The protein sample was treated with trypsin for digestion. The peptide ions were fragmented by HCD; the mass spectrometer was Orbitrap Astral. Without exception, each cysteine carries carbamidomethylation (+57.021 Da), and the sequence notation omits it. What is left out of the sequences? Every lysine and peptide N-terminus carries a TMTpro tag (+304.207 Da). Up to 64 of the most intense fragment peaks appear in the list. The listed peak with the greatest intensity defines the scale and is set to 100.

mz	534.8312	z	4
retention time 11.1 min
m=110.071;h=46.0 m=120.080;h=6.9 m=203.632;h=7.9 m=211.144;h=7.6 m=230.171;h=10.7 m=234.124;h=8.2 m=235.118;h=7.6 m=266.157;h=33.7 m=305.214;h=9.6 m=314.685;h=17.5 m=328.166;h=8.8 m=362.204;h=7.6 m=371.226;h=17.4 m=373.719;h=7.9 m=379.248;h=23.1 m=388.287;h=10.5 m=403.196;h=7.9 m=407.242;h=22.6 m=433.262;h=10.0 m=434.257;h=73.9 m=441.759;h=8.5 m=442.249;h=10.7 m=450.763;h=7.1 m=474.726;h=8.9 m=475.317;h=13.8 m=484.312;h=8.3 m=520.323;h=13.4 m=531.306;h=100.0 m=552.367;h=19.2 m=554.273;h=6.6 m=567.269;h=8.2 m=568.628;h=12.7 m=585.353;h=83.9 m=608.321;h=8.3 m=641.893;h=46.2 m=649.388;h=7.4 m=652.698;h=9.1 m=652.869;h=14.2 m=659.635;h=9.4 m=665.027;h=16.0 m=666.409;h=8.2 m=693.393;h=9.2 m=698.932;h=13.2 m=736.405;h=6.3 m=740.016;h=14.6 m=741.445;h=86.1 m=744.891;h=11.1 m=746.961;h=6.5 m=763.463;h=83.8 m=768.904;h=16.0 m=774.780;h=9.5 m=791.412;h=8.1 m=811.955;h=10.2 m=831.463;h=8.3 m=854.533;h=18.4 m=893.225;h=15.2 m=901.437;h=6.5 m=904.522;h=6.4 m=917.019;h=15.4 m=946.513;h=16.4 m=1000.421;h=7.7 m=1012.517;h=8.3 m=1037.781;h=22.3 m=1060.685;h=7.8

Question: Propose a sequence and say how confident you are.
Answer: EPPLLLGVLHPNTK
Probability: 99%

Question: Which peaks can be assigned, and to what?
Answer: immonium H at 110.071, internal-PL at 211.144, internal-HP at 235.118, intact tag at 305.214, y4-NH3 2+ at 373.719, internal-GVLH at 407.242, b1 at 434.257, y5-H2O 2+ at 441.759, y5-NH3 2+ at 442.249, y5 2+ at 450.763, b2 at 531.306, y2 at 552.367, y8 2+ at 585.353, y9 2+ at 641.893, y3-NH3 at 649.388, y3 at 666.409, b4 at 741.445, y4 at 763.463, b5 at 854.533

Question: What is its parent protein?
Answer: Adipocyte plasma membrane-associated protein (APMAP, Q9HDC9), residues 74 to 87.